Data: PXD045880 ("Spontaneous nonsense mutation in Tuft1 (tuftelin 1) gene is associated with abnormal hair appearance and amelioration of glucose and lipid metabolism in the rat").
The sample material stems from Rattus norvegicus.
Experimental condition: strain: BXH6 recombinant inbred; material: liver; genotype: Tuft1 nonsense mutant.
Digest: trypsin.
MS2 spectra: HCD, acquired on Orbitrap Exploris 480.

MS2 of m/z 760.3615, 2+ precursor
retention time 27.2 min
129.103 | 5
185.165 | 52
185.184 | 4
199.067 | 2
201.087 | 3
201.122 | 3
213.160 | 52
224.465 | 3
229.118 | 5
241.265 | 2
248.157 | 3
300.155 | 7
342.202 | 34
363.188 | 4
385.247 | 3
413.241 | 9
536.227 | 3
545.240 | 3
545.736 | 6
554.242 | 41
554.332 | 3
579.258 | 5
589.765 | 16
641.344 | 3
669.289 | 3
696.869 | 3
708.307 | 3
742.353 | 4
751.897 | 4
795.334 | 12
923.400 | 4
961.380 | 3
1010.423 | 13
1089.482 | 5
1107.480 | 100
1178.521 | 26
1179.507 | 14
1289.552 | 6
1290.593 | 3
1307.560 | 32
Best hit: IVEAPSQSESESEK, 0.99
Mods: none; Molecular formula: C62H102N16O28; Calculated monoisotopic mass: 1518.7049 Da; Precursor mass error: +2.3 ppm; Share of listed intensity explained: 89%; Backbone bonds with an ion: 9 of 13; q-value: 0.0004; Source protein: Multiple PDZ domain crumbs cell polarity complex component (Mpdz, A0A8I6AAR0); Neutral mass: 1518.708 Da; Order taken from the database: I1-V2, S10-E11, S12-K14
Annotation: y3 = 363.188, y5 = 579.258, y6 = 708.307, y7 = 795.334, y8 = 923.400, y9 = 1010.423, y10 = 1107.480, y10++ = 554.242, y11 = 1178.521, y11++ = 589.765, y12 = 1307.560, b2 = 213.160, b3 = 342.202, b4 = 413.241, y1-H2O = 129.103, y10-H2O = 1089.482, y10-H2O++ = 545.240, y10-NH3++ = 545.736, y12-H2O = 1289.552, a2 = 185.165, a4 = 385.247, int EA = 201.087, int VE-CO = 201.122, int VE = 229.118, int VEA = 300.155